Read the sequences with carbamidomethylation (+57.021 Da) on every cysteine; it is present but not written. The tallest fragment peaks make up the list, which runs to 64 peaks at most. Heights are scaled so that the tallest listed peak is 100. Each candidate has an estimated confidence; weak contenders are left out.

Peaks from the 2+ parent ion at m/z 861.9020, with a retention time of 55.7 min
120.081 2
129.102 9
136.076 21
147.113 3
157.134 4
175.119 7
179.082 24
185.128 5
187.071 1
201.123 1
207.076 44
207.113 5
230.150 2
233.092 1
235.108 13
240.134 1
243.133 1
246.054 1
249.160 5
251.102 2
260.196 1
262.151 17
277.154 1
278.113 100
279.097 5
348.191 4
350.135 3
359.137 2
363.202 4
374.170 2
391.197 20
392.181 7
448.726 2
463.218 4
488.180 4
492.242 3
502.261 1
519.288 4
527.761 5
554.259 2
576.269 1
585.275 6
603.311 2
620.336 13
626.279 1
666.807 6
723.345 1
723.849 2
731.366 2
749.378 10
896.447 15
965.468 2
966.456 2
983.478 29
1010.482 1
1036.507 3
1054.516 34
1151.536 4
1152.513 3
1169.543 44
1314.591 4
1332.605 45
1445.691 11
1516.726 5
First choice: (+43.01)-YALYDASFETKESR 99%
PTMs: carbamylation on the N-terminus; Elemental formula: C76H111N19O27; Calculated monoisotopic mass: 1721.7897 Da; Precursor mass error: -0.1 ppm; Protein: Destrin (DSTN, P60981); Protein's organism: Homo sapiens; Observed mass: 1721.789 Da; Residues whose order the peaks leave open: none
Marked peaks:
| m/z | ion |
|---|---|
| 120.081 | imm(F) |
| 136.076 | imm(Y) |
| 157.134 | int. AL-CO |
| 175.119 | y1 |
| 179.082 | a1 |
| 185.128 | int. AL |
| 187.071 | int. DA |
| 207.076 | b1 |
| 207.113 | int. SF-CO |
| 230.150 | int. TK |
| 235.108 | int. SF |
| 249.160 | int. LY-CO |
| 251.102 | int. YD-CO |
| 262.151 | y2 |
| 277.154 | int. LY |
| 278.113 | b2 |
| 279.097 | int. YD |
| 348.191 | int. ALY |
| 350.135 | int. YDA |
| 363.202 | a3 |
| 374.170 | y3-NH3 |
| 391.197 | b3 |
| 392.181 | int. LYD |
| 448.726 | y7++ |
| 463.218 | int. ALYD |
| 492.242 | y8++ |
| 502.261 | y4-NH3 |
| 519.288 | y4 |
| 527.761 | y9++ |
| 554.259 | b4 |
| 576.269 | y10-H2O++ |
| 585.275 | y10++ |
| 603.311 | y5-NH3 |
| 620.336 | y5 |
| 666.807 | b11++ |
| 723.345 | y12++ |
| 723.849 | y12++ isotope |
| 731.366 | y6-H2O |
| 749.378 | y6 |
| 896.447 | y7 |
| 965.468 | y8-H2O |
| 966.456 | y8-NH3 |
| 983.478 | y8 |
| 1036.507 | y9-H2O |
| 1054.516 | y9 |
| 1151.536 | y10-H2O |
| 1152.513 | y10-NH3 |
| 1169.543 | y10 |
| 1314.591 | b11-H2O |
| 1332.605 | b11 |
| 1445.691 | y12 |
| 1516.726 | y13 |

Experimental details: Organism: Homo sapiens. Recorded for this sample: clinical group: histologically normal; time: fetal; material: ovary; extract: basic reversed-phase peptide fractionation; method: basic reversed-phase fractionation, LTQ Orbitrap Elite; fraction: 06. Cleaved with trypsin. Fragmentation by HCD.